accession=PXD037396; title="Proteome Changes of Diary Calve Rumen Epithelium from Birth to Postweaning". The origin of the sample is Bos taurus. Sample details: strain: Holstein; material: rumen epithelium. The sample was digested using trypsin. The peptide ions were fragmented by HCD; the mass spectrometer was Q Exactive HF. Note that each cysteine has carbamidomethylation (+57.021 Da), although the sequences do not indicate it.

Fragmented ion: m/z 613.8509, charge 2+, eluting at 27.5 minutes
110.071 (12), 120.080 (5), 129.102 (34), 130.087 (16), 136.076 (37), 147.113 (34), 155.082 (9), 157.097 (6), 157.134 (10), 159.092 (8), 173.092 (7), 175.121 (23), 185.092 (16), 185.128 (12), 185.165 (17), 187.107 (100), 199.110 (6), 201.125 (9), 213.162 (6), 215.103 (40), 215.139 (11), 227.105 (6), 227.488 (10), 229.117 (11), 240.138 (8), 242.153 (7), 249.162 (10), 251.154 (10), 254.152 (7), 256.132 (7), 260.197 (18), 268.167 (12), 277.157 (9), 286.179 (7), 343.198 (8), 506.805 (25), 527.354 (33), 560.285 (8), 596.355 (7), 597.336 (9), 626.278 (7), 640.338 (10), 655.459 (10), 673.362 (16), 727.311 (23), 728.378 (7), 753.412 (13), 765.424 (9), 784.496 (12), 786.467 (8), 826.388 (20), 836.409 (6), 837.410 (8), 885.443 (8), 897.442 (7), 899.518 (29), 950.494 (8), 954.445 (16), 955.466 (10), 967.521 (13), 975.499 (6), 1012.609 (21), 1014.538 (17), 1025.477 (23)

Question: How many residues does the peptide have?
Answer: A total of 11 residues.

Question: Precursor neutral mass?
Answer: Result 1225.687 Da; calc: (m/z − 1.00728) × 2.

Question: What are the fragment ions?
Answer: 187.107 [a(2)]; 215.103 [b(2)]; 129.102 [y(1)-H2O]; 147.113 [y(1)]; 527.354 [y(5)]; 899.518 [y(8)]; 506.805 [y(9)^2+]; 1012.609 [y(9)]; 260.197 [y(2)]; 130.087 [y(1)-NH3]; 967.521 [b(9)]; 268.167 [internal PAV]; 784.496 [y(7)]; 655.459 [y(6)]; 950.494 [b(9)-NH3]

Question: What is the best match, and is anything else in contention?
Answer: DVLDEKPAVLK (very strong, 99%)